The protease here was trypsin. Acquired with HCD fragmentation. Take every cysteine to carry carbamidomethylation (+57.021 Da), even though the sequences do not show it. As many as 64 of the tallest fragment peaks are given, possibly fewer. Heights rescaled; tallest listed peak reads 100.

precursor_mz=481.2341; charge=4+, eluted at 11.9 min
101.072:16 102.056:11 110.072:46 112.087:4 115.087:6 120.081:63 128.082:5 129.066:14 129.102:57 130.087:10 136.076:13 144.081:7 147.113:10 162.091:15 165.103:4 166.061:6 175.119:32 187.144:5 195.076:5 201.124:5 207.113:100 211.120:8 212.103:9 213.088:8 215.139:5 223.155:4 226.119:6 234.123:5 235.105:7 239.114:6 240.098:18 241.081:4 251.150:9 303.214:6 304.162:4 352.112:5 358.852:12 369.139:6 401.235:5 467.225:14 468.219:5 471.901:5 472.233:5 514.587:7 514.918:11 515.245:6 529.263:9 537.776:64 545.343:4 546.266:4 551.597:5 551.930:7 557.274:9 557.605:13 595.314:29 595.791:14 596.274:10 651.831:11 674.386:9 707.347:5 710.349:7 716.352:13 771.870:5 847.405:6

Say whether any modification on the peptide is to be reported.
No, none.

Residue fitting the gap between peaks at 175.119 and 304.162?
The match is glutamate (E): gap 129.043, residue mass 129.043.

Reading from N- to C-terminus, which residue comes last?
Arginine, written R.

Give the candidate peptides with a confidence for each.
1) SFQQELDARHDKYER (confidence 0.99)

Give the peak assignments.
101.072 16 Q immonium
102.056 11 E immonium
110.072 46 H immonium
112.087 4 R-17 immonium
115.087 6 n/a
120.081 63 F immonium
128.082 5 n/a
129.066 14 n/a
129.102 57 n/a
130.087 10 n/a
136.076 13 Y immonium
144.081 7 n/a
147.113 10 n/a
162.091 15 n/a
165.103 4 n/a
166.061 6 n/a
175.119 32 y1
187.144 5 n/a
195.076 5 n/a
201.124 5 n/a
207.113 100 a2
211.120 8 n/a
212.103 9 n/a
213.088 8 n/a
215.139 5 n/a
223.155 4 n/a
226.119 6 n/a
234.123 5 n/a
235.105 7 b2
239.114 6 n/a
240.098 18 n/a
241.081 4 n/a
251.150 9 n/a
303.214 6 n/a
304.162 4 y2
352.112 5 n/a
358.852 12 y8(3+)
369.139 6 n/a
401.235 5 n/a
467.225 14 y3
468.219 5 n/a
471.901 5 n/a
472.233 5 n/a
514.587 7 n/a
514.918 11 n/a
515.245 6 n/a
529.263 9 n/a
537.776 64 y8(2+)
545.343 4 n/a
546.266 4 n/a
551.597 5 n/a
551.930 7 n/a
557.274 9 n/a
557.605 13 n/a
595.314 29 y4
595.791 14 n/a
596.274 10 n/a
651.831 11 y10(2+)
674.386 9 n/a
707.347 5 y11-18(2+)
710.349 7 y5
716.352 13 y11(2+)
771.870 5 y12-17(2+)
847.405 6 y6